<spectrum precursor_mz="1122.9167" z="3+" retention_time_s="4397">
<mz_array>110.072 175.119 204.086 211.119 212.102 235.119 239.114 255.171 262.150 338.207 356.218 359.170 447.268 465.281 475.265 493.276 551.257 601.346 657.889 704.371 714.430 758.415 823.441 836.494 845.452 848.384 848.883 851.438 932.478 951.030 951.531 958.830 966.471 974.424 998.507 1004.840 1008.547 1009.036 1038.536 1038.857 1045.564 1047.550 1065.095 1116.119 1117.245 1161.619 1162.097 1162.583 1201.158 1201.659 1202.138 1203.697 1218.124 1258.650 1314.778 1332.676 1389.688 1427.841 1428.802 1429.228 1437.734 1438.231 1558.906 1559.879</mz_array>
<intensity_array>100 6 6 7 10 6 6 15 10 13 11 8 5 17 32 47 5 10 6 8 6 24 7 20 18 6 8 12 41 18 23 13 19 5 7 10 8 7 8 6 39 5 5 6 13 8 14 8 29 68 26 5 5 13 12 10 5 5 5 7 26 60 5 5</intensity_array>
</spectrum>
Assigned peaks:
  175.119 y1
  262.150 y2
  758.415 y7
  845.452 y8
  932.478 y9
  1045.564 y10
  465.281 b4
  823.441 b7
  1437.734 b13
  1161.619 b20(2+)
  1218.124 b21(2+)
  359.170 y3-17
  447.268 b4-18
  1117.245 precursor-17(3+)
  110.072 imm. H
Best hit: IITHPNFNGNTLDNDIMLIK[+57.0215]LSSPATLNSR, probability 0.25; else IITHPNFNGNTLDND[+57.0215]IMLIKLSSPATLNSR, probability 0.05; else IITHPNFNGNTLDNDIM[+57.0215]LIKLSSPATLNSR, probability 0.05
Measured neutral mass: 3365.728 Da

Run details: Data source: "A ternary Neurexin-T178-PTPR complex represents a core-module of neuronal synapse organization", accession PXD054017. The study covers Mus musculus and Rattus norvegicus. Digestion: trypsin.